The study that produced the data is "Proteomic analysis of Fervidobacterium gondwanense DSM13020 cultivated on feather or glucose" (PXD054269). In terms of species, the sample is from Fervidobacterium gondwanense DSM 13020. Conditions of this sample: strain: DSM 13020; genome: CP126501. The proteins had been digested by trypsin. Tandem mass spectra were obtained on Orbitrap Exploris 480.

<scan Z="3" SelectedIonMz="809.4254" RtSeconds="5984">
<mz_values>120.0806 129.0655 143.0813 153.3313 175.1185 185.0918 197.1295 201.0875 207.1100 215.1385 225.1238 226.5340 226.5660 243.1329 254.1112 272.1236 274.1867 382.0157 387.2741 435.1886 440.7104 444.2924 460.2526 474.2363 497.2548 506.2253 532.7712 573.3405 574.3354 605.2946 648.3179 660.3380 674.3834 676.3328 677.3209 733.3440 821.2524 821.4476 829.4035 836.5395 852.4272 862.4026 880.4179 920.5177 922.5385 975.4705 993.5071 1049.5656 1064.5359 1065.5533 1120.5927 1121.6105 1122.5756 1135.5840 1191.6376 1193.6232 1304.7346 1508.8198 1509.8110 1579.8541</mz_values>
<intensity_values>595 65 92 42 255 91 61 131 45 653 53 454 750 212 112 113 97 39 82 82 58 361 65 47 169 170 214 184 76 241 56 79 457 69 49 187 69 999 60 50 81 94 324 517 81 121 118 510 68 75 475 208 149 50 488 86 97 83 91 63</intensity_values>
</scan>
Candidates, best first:
#1 EIPSSYAVAGFIAAEVFTEGLVR (confidence 0.99)
PTMs: none
Precursor error: +0.6 ppm
Intensity explained: 66%
Bond coverage: 17 of 22
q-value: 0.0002
Protein: Amino acid/amide ABC transporter substrate-binding protein, HAAT family (SAMN02745226_00639, A0A1M7S888)
Precursor neutral mass: 2425.254 Da
Fragment ions:
- 120.0806: imm. F
- 129.0655: int. AG
- 143.0813: int. AA
- 175.1185: y1
- 185.0918: int. PS
- 201.0875: int. AE
- 215.1385: a2
- 225.1238: b2-H2O
- 243.1329: b2
- 254.1112: int. PSS-H2O
- 272.1236: int. PSS
- 274.1867: y2
- 387.2741: y3
- 435.1886: int. PSSY
- 444.2924: y4
- 506.2253: int. PSSYA
- 573.3405: y5
- 605.2946: int. PSSYAV
- 674.3834: y6
- 677.3209: b6
- 821.4476: y7
- 829.4035: b8-H2O
- 920.5177: y8
- 975.4705: b10
- 1049.5656: y9
- 1120.5927: y10
- 1191.6376: y11
- 1304.7346: y12
- 1508.8198: y14
- 1509.8110: y14 M+1
- 1579.8541: y15